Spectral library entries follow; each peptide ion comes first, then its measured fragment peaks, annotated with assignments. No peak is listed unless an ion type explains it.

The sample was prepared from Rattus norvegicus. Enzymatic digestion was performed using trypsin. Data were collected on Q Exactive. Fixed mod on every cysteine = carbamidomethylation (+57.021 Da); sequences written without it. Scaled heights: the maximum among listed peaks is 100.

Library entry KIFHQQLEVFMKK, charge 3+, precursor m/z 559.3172
120.081 6 Imm-F
129.102 100 y1-H2O
130.087 6 y1-NH3
147.113 19 y1
275.211 16 y2
383.204 6 b6-NH3²⁺
391.722 9 b6²⁺
406.252 6 y3
504.269 5 b8-NH3²⁺
512.784 6 b8²⁺
652.390 9 y5
717.886 5 y11²⁺
782.436 6 b6
894.519 5 y7
Confidence: 99%

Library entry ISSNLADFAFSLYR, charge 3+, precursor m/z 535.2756
120.082 100 Imm-F
136.075 4 Imm-Y
159.075 3 AD-CO internal
173.129 5 a2
175.118 15 y1
187.071 3 AD internal
201.125 10 b2
202.080 2 SN internal
235.109 4 FS internal
321.155 14 y2-NH3
338.181 14 y2
402.198 5 b4
451.264 13 y3
515.281 4 b5
538.295 37 y4
685.363 35 y5
701.343 10 b7
756.395 13 y6
903.465 5 y7
Confidence: 99%

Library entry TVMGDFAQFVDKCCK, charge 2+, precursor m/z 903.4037
129.102 13 y1-H2O
147.113 6 y1
173.129 100 a2
201.122 58 b2
304.096 31 MGD internal
307.141 17 y2
320.125 6 GDF internal
347.173 6 FAQ internal
391.163 6 GDFA internal
467.171 29 y3
486.201 6 b5-H2O
504.212 6 b5
595.271 32 y4
633.275 6 b6-H2O
651.805 14 y10²⁺
704.310 7 b7-H2O
709.319 6 y11²⁺
710.303 31 y5
737.824 13 y12²⁺
803.348 41 y13²⁺
809.363 22 y6
956.440 29 y7
1067.465 18 y8-NH3
1084.497 14 y8
1155.542 26 y9
1302.594 13 y10
1417.616 5 y11
1474.654 13 y12
1605.702 12 y13
Confidence: 99%